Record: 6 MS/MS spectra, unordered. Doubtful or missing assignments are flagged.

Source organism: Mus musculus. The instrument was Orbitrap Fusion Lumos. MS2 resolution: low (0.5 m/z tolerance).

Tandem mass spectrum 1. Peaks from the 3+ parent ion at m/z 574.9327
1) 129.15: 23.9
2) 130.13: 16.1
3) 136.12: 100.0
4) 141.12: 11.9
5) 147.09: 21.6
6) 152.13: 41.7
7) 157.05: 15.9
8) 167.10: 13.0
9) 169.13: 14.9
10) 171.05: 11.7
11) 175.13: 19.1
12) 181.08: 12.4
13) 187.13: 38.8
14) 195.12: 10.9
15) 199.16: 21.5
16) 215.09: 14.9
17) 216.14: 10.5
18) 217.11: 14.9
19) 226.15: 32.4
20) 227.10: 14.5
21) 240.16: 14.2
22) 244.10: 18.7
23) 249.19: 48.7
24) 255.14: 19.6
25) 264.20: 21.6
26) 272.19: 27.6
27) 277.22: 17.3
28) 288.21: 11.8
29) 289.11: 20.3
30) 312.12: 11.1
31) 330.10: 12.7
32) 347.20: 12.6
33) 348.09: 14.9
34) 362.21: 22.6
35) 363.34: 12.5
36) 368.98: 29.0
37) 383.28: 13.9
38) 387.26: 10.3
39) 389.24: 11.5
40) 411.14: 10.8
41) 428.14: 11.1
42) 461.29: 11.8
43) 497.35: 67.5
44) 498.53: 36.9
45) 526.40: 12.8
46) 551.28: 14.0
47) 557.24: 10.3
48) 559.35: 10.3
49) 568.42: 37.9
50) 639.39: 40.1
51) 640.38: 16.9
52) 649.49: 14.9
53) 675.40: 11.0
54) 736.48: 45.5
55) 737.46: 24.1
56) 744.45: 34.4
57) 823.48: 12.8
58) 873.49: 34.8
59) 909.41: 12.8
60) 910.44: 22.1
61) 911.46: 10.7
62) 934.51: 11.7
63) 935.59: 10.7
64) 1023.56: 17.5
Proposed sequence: ENPPS[+79.9663]PPTSPAAPQPR (0.80); ENPPSPPT[+79.9663]SPAAPQPR (0.10); ENPPSPPTS[+79.9663]PAAPQPR (0.10)
Protein: Swi5-dependent recombination DNA repair protein 1 homolog (Sfr1, Q8BP27); Organism: Mus musculus; Observed mass: 1721.776 Da
Explained peaks, taking the likeliest candidate:
1) 129.15: 23.9 ?
2) 130.13: 16.1 ?
3) 136.12: 100.0 ?
4) 141.12: 11.9 ?
5) 147.09: 21.6 ?
6) 152.13: 41.7 ?
7) 157.05: 15.9 ?
8) 167.10: 13.0 ?
9) 169.13: 14.9 ?
10) 171.05: 11.7 ?
11) 175.13: 19.1 y1
12) 181.08: 12.4 ?
13) 187.13: 38.8 ?
14) 195.12: 10.9 ?
15) 199.16: 21.5 ?
16) 215.09: 14.9 ?
17) 216.14: 10.5 ?
18) 217.11: 14.9 ?
19) 226.15: 32.4 b2-H2O
20) 227.10: 14.5 ?
21) 240.16: 14.2 ?
22) 244.10: 18.7 b2
23) 249.19: 48.7 y4++
24) 255.14: 19.6 y2-NH3
25) 264.20: 21.6 ?
26) 272.19: 27.6 y2
27) 277.22: 17.3 ?
28) 288.21: 11.8 ?
29) 289.11: 20.3 ?
30) 312.12: 11.1 ?
31) 330.10: 12.7 ?
32) 347.20: 12.6 ?
33) 348.09: 14.9 ?
34) 362.21: 22.6 ?
35) 363.34: 12.5 ?
36) 368.98: 29.0 y7++
37) 383.28: 13.9 y3-NH3
38) 387.26: 10.3 ?
39) 389.24: 11.5 ?
40) 411.14: 10.8 ?
41) 428.14: 11.1 ?
42) 461.29: 11.8 ?
43) 497.35: 67.5 y4
44) 498.53: 36.9 ?
45) 526.40: 12.8 ?
46) 551.28: 14.0 ?
47) 557.24: 10.3 ?
48) 559.35: 10.3 ?
49) 568.42: 37.9 y5
50) 639.39: 40.1 y6
51) 640.38: 16.9 y6 M+1
52) 649.49: 14.9 ?
53) 675.40: 11.0 ?
54) 736.48: 45.5 y7
55) 737.46: 24.1 y7 M+1
56) 744.45: 34.4 ?
57) 823.48: 12.8 y8
58) 873.49: 34.8 ?
59) 909.41: 12.8 ?
60) 910.44: 22.1 ?
61) 911.46: 10.7 ?
62) 934.51: 11.7 ?
63) 935.59: 10.7 ?
64) 1023.56: 17.5 ?

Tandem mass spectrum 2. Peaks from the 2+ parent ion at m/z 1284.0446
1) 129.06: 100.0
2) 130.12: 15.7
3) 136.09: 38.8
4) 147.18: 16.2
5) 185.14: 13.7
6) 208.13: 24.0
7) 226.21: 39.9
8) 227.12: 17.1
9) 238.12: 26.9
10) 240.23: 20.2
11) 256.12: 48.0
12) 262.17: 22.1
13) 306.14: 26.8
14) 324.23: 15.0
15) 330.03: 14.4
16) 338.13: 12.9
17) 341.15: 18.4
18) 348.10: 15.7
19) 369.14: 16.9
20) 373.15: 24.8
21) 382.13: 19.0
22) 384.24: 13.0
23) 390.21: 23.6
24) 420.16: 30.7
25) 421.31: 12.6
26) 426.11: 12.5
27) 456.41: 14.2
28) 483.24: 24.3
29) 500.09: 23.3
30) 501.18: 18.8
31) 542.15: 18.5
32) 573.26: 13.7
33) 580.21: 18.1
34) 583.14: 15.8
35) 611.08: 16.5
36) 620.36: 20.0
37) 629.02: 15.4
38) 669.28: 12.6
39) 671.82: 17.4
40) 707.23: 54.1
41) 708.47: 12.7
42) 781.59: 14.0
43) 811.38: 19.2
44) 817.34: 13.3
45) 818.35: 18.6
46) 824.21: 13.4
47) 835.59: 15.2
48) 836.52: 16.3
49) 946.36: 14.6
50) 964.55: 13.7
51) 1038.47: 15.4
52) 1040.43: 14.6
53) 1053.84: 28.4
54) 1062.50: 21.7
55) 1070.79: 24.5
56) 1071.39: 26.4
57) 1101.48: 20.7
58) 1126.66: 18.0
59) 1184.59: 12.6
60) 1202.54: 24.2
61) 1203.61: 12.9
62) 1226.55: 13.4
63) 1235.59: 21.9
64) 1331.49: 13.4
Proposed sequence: AEKPSALNS[+79.9663]EEETHEQSTEQDK (0.50); AEKPS[+79.9663]ALNSEEETHEQSTEQDK (0.45)
Protein: SPARC-like protein 1 (Sparcl1, P70663); Organism: Mus musculus; Observed mass: 2566.075 Da
Explained peaks, taking the likeliest candidate:
1) 129.06: 100.0 y1-H2O
2) 130.12: 15.7 ?
3) 136.09: 38.8 ?
4) 147.18: 16.2 y1
5) 185.14: 13.7 ?
6) 208.13: 24.0 ?
7) 226.21: 39.9 ?
8) 227.12: 17.1 ?
9) 238.12: 26.9 ?
10) 240.23: 20.2 ?
11) 256.12: 48.0 ?
12) 262.17: 22.1 y2
13) 306.14: 26.8 ?
14) 324.23: 15.0 ?
15) 330.03: 14.4 ?
16) 338.13: 12.9 ?
17) 341.15: 18.4 ?
18) 348.10: 15.7 ?
19) 369.14: 16.9 ?
20) 373.15: 24.8 y3-NH3
21) 382.13: 19.0 ?
22) 384.24: 13.0 ?
23) 390.21: 23.6 y3
24) 420.16: 30.7 ?
25) 421.31: 12.6 ?
26) 426.11: 12.5 b4
27) 456.41: 14.2 ?
28) 483.24: 24.3 ?
29) 500.09: 23.3 ?
30) 501.18: 18.8 ?
31) 542.15: 18.5 ?
32) 573.26: 13.7 ?
33) 580.21: 18.1 ?
34) 583.14: 15.8 ?
35) 611.08: 16.5 ?
36) 620.36: 20.0 y5
37) 629.02: 15.4 ?
38) 669.28: 12.6 ?
39) 671.82: 17.4 ?
40) 707.23: 54.1 y6
41) 708.47: 12.7 ?
42) 781.59: 14.0 ?
43) 811.38: 19.2 b8
44) 817.34: 13.3 y7-H2O
45) 818.35: 18.6 ?
46) 824.21: 13.4 ?
47) 835.59: 15.2 ?
48) 836.52: 16.3 ?
49) 946.36: 14.6 ?
50) 964.55: 13.7 y8
51) 1038.47: 15.4 ?
52) 1040.43: 14.6 b19-H3PO4++
53) 1053.84: 28.4 ?
54) 1062.50: 21.7 ?
55) 1070.79: 24.5 ?
56) 1071.39: 26.4 ?
57) 1101.48: 20.7 y9
58) 1126.66: 18.0 ?
59) 1184.59: 12.6 ?
60) 1202.54: 24.2 y10
61) 1203.61: 12.9 y10 M+1
62) 1226.55: 13.4 ?
63) 1235.59: 21.9 ?
64) 1331.49: 13.4 y11

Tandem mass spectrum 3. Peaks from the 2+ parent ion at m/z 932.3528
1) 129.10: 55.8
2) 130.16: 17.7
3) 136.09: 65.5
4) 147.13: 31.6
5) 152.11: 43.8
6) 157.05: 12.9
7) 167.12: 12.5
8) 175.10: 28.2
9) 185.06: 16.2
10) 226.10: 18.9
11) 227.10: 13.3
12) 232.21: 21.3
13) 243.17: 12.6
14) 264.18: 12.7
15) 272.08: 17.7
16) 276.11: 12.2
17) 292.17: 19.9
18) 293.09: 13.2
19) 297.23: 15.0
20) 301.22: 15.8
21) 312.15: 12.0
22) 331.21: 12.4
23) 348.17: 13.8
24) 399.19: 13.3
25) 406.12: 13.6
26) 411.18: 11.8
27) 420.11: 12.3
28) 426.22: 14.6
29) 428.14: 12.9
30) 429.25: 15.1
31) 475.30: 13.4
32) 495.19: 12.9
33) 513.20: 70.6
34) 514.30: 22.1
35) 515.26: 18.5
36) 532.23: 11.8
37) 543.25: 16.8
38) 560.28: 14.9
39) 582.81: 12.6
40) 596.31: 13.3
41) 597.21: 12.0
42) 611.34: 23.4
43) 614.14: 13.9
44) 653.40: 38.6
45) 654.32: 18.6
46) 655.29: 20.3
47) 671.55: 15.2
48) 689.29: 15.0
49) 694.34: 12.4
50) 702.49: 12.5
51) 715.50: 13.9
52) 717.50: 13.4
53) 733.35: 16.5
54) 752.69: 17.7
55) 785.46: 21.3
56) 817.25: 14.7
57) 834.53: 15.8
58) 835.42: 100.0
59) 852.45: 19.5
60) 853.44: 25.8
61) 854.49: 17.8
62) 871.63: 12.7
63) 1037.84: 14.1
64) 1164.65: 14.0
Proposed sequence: YKNS[+79.9663]LET[+79.9663]VGTPDS[+79.9663]GR (0.65); YKNS[+79.9663]LETVGT[+79.9663]PDS[+79.9663]GR (0.30)
Protein: Synaptotagmin-7 (Syt7, Q9R0N7); Organism: Mus musculus; Observed mass: 1862.691 Da
Explained peaks, taking the likeliest candidate:
1) 129.10: 55.8 ?
2) 130.16: 17.7 ?
3) 136.09: 65.5 ?
4) 147.13: 31.6 ?
5) 152.11: 43.8 ?
6) 157.05: 12.9 ?
7) 167.12: 12.5 ?
8) 175.10: 28.2 y1
9) 185.06: 16.2 ?
10) 226.10: 18.9 ?
11) 227.10: 13.3 ?
12) 232.21: 21.3 y2
13) 243.17: 12.6 ?
14) 264.18: 12.7 a2
15) 272.08: 17.7 ?
16) 276.11: 12.2 ?
17) 292.17: 19.9 b2
18) 293.09: 13.2 ?
19) 297.23: 15.0 ?
20) 301.22: 15.8 y3-H3PO4
21) 312.15: 12.0 ?
22) 331.21: 12.4 ?
23) 348.17: 13.8 ?
24) 399.19: 13.3 y3
25) 406.12: 13.6 b3
26) 411.18: 11.8 ?
27) 420.11: 12.3 ?
28) 426.22: 14.6 ?
29) 428.14: 12.9 ?
30) 429.25: 15.1 ?
31) 475.30: 13.4 b4-H3PO4
32) 495.19: 12.9 ?
33) 513.20: 70.6 y5-H3PO4
34) 514.30: 22.1 ?
35) 515.26: 18.5 ?
36) 532.23: 11.8 ?
37) 543.25: 16.8 ?
38) 560.28: 14.9 ?
39) 582.81: 12.6 ?
40) 596.31: 13.3 ?
41) 597.21: 12.0 ?
42) 611.34: 23.4 y5
43) 614.14: 13.9 ?
44) 653.40: 38.6 ?
45) 654.32: 18.6 ?
46) 655.29: 20.3 ?
47) 671.55: 15.2 ?
48) 689.29: 15.0 ?
49) 694.34: 12.4 y6-H2O
50) 702.49: 12.5 ?
51) 715.50: 13.9 ?
52) 717.50: 13.4 b6-H3PO4
53) 733.35: 16.5 ?
54) 752.69: 17.7 ?
55) 785.46: 21.3 ?
56) 817.25: 14.7 ?
57) 834.53: 15.8 ?
58) 835.42: 100.0 ?
59) 852.45: 19.5 ?
60) 853.44: 25.8 ?
61) 854.49: 17.8 ?
62) 871.63: 12.7 ?
63) 1037.84: 14.1 ?
64) 1164.65: 14.0 ?

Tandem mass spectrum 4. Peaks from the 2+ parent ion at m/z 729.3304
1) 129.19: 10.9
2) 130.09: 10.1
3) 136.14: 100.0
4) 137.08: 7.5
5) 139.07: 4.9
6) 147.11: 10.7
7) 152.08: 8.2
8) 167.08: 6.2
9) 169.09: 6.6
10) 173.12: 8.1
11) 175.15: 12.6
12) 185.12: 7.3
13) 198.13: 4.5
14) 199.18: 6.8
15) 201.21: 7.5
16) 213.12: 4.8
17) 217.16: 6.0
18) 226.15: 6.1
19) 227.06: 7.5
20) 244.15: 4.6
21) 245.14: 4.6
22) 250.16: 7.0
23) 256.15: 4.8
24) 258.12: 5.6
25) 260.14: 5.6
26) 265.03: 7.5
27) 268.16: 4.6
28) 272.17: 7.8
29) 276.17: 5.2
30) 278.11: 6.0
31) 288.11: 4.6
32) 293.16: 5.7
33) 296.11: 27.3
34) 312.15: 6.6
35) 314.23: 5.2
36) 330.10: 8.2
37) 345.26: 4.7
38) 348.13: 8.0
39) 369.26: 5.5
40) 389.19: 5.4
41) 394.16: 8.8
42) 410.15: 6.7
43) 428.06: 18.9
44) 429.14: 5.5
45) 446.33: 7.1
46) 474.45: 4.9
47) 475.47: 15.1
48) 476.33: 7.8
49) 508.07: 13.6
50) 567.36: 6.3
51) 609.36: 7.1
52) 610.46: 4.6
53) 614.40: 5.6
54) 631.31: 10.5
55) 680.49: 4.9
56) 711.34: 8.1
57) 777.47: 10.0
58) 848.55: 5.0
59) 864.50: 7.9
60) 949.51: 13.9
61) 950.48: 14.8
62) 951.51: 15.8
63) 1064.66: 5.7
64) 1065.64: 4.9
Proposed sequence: unknown
Observed mass: 1456.646 Da

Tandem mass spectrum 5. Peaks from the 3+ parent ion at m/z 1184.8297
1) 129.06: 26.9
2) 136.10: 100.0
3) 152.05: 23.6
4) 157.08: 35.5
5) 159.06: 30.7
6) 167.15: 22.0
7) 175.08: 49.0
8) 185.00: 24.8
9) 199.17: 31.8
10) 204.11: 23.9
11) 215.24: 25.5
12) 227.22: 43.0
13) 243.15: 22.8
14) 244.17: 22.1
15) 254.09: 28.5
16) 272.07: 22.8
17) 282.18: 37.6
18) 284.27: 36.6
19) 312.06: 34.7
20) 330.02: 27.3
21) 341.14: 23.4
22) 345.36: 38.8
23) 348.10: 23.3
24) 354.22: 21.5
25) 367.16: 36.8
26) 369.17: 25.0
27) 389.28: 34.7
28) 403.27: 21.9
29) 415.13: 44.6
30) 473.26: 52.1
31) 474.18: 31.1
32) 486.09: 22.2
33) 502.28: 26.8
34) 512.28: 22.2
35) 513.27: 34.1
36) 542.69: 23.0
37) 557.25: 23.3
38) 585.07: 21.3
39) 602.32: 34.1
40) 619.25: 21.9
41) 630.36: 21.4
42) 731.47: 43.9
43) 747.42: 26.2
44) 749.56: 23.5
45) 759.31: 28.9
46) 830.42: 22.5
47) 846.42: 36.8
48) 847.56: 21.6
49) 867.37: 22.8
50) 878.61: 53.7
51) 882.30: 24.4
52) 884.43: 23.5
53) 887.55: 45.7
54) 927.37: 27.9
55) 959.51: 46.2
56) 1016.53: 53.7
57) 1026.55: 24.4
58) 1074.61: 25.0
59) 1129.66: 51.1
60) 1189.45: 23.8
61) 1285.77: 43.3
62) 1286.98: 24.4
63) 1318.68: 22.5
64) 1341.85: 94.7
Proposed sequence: unidentified
Observed mass: 3551.467 Da

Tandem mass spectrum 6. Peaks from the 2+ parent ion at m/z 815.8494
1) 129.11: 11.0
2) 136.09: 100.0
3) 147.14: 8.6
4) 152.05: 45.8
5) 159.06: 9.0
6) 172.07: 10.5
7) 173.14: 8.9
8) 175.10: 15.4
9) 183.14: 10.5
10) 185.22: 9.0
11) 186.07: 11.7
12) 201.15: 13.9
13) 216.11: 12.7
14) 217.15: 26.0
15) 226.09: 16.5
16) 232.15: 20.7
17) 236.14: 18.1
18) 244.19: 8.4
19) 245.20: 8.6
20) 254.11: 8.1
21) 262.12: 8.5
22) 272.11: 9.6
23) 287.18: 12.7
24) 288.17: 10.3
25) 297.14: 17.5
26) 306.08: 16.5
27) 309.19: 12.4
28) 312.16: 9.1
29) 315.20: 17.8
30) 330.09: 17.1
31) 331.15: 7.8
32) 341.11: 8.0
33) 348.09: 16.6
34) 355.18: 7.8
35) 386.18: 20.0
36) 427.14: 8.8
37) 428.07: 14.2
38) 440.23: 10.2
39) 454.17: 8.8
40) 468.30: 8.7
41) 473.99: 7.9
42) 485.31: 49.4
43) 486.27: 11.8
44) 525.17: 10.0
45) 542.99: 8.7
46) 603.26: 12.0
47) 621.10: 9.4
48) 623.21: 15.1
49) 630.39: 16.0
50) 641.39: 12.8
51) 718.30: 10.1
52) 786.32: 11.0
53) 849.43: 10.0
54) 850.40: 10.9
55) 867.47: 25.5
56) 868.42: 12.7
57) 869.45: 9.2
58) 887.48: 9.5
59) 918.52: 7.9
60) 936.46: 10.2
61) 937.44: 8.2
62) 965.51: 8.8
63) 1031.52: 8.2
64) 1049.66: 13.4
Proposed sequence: VTNAIS[+79.9663]PESS[+79.9663]PGVGR (0.85); VTNAIS[+79.9663]PES[+79.9663]SPGVGR (0.15)
Elemental formula: C61H105N19O29P2; Theoretical neutral mass: 1629.6801 Da; Error: +2.6 ppm; Protein: Pericentriolar material 1 protein (Pcm1, Q9R0L6); Organism: Mus musculus; Observed mass: 1629.684 Da
Explained peaks, taking the likeliest candidate:
1) 129.11: 11.0 ?
2) 136.09: 100.0 ?
3) 147.14: 8.6 ?
4) 152.05: 45.8 ?
5) 159.06: 9.0 ?
6) 172.07: 10.5 ?
7) 173.14: 8.9 ?
8) 175.10: 15.4 y1
9) 183.14: 10.5 b2-H2O
10) 185.22: 9.0 ?
11) 186.07: 11.7 ?
12) 201.15: 13.9 b2
13) 216.11: 12.7 ?
14) 217.15: 26.0 ?
15) 226.09: 16.5 ?
16) 232.15: 20.7 y2
17) 236.14: 18.1 ?
18) 244.19: 8.4 ?
19) 245.20: 8.6 ?
20) 254.11: 8.1 ?
21) 262.12: 8.5 ?
22) 272.11: 9.6 ?
23) 287.18: 12.7 a3
24) 288.17: 10.3 ?
25) 297.14: 17.5 b3-H2O
26) 306.08: 16.5 ?
27) 309.19: 12.4 ?
28) 312.16: 9.1 ?
29) 315.20: 17.8 b3
30) 330.09: 17.1 ?
31) 331.15: 7.8 ?
32) 341.11: 8.0 ?
33) 348.09: 16.6 ?
34) 355.18: 7.8 ?
35) 386.18: 20.0 b4
36) 427.14: 8.8 ?
37) 428.07: 14.2 ?
38) 440.23: 10.2 ?
39) 454.17: 8.8 ?
40) 468.30: 8.7 y5-NH3
41) 473.99: 7.9 ?
42) 485.31: 49.4 y5
43) 486.27: 11.8 y5 M+1
44) 525.17: 10.0 ?
45) 542.99: 8.7 ?
46) 603.26: 12.0 ?
47) 621.10: 9.4 ?
48) 623.21: 15.1 ?
49) 630.39: 16.0 ?
50) 641.39: 12.8 y7-H3PO4
51) 718.30: 10.1 ?
52) 786.32: 11.0 ?
53) 849.43: 10.0 ?
54) 850.40: 10.9 y8-H2O
55) 867.47: 25.5 y9-H3PO4
56) 868.42: 12.7 y8
57) 869.45: 9.2 ?
58) 887.48: 9.5 ?
59) 918.52: 7.9 ?
60) 936.46: 10.2 ?
61) 937.44: 8.2 ?
62) 965.51: 8.8 y9
63) 1031.52: 8.2 ?
64) 1049.66: 13.4 ?